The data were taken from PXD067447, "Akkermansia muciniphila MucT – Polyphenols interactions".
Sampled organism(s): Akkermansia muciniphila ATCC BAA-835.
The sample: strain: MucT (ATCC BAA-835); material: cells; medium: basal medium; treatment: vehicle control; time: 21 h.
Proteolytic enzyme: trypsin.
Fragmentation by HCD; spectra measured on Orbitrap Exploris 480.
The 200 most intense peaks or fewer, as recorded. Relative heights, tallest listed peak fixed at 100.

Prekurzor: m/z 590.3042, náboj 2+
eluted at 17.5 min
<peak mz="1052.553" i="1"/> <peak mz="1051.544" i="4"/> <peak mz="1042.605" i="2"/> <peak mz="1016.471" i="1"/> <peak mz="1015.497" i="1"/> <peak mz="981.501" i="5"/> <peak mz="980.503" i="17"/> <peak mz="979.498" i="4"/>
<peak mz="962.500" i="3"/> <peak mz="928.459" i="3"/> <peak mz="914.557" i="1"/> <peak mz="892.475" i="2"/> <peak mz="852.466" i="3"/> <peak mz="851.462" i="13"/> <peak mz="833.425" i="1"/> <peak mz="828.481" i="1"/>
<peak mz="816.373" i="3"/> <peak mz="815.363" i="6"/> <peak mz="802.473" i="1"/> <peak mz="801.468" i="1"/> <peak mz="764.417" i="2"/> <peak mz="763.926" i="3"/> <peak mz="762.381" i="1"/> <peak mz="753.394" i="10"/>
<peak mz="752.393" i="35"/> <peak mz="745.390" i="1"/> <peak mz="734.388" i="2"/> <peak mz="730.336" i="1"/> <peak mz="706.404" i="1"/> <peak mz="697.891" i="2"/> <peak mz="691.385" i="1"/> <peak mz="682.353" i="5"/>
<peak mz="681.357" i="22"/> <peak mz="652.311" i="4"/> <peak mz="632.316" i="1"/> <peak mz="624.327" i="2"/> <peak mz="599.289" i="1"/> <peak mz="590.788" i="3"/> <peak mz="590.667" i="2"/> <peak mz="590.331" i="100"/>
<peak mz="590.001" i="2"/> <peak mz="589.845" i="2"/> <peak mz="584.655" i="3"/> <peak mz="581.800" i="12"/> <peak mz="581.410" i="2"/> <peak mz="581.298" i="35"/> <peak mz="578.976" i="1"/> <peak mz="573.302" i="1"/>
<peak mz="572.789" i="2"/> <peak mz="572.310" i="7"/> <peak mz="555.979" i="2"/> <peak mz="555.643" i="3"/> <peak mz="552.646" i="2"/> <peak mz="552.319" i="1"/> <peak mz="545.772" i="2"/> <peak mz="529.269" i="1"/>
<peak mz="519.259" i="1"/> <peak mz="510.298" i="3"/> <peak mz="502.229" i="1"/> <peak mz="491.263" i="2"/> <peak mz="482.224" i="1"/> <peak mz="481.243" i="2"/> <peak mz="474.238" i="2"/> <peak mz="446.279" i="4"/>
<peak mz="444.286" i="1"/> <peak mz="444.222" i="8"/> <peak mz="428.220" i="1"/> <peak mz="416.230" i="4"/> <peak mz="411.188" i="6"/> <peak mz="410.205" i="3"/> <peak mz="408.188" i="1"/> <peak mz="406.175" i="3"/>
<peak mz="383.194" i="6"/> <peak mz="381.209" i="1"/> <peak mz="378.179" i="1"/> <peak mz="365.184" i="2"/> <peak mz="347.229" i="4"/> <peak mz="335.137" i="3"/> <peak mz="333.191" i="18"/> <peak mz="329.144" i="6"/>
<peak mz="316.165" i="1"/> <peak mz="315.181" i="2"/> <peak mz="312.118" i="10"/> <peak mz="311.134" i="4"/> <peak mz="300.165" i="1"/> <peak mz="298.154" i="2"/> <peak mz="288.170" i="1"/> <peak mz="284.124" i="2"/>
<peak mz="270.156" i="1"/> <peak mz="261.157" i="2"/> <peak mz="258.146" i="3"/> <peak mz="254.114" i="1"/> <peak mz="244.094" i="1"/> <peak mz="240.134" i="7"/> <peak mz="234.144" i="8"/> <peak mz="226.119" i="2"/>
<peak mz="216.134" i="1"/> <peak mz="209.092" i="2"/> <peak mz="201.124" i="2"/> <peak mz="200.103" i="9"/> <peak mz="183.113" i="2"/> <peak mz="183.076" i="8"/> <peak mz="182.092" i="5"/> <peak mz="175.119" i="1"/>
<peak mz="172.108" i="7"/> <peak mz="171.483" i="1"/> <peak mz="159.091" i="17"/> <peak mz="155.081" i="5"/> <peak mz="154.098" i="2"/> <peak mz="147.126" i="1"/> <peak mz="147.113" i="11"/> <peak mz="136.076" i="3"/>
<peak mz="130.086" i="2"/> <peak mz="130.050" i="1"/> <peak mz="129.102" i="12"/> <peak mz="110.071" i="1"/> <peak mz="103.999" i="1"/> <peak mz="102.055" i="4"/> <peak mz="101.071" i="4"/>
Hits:
1. QAEVAGNYLSK [firm, 99%]
PTMs: none
Elemental formula: C51H82N14O18
Calculated mass: 1178.5932 Da
Precursor mass error: +0.6 ppm
Share of listed intensity explained: 51%
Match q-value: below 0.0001
Protein match: Single-stranded DNA-binding protein (Amuc_1863, B2UN66)
Organism: Akkermansia muciniphila
Ion assignments: 581.30 = prec-H2O²⁺, 752.39 = y7, 681.36 = y6, 980.50 = y9, 851.46 = y8, 129.10 = y1-H2O, 581.80 = prec-H2O²⁺+i, 147.11 = y1, 312.12 = b3-NH3, 753.39 = y7+i, 200.10 = b2, 183.08 = b2-NH3, 234.14 = y2, 172.11 = a2, 411.19 = b4-NH3, 329.14 = b3, 815.36 = b8-H2O, 182.09 = b2-H2O, 981.50 = y9+i, 347.23 = y3, 1051.54 = y10, 101.07 = a1, 311.13 = b3-H2O, 652.31 = b7-H2O, 102.06 = imm E, 928.46 = b9-H2O, 136.08 = imm Y, 410.21 = b4-H2O, 510.30 = y4, 962.50 = y9-H2O, 816.37 = b8-H2O+i, 852.47 = y8+i, 335.14 = internal-GNY, 406.18 = internal-AGNY, 130.09 = y1-NH3, 183.11 = internal-LS-H2O, 201.12 = internal-LS, 734.39 = y7-H2O, 481.24 = b5-H2O, 216.13 = y2-H2O, 1052.55 = y10+i, 482.22 = b5-NH3, 1016.47 = b10-NH3